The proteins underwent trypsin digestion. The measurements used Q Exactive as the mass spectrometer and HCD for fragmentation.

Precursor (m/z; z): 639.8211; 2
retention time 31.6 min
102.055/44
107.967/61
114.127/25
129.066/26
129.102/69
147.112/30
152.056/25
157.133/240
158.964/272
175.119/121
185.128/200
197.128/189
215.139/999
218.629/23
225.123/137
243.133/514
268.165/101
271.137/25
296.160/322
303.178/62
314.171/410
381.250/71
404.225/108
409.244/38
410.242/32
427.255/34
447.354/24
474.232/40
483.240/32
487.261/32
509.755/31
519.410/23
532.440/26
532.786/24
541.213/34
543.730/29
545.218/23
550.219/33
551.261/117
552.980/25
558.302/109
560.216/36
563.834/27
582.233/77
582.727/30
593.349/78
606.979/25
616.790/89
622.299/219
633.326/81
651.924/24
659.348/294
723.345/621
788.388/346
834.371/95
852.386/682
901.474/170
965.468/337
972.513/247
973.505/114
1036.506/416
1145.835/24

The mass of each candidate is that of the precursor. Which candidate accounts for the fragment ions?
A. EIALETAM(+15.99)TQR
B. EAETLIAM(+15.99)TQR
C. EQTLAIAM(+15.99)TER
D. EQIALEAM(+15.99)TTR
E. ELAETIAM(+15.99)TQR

Option A.

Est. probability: 99%
Labelled peaks: a1 (102.06); int IA-28 (157.13); y1 (175.12); int IA (185.13); a2 (215.14); b2-18 (225.12); b2 (243.13); b3-18 (296.16); y2 (303.18); b3 (314.17); y3 (404.23); b4-18 (409.24); b4 (427.26); y8-18^2 (474.23); y8^2 (483.24); y4-64 (487.26); y9-18^2 (509.76); y4 (551.26); y5-64 (558.30); y5 (622.30); y6-64 (659.35); y6 (723.35); y7-64 (788.39); y7-18 (834.37); y7 (852.39); y8-64 (901.47); y8 (965.47); y9-64 (972.51); y9 (1036.51)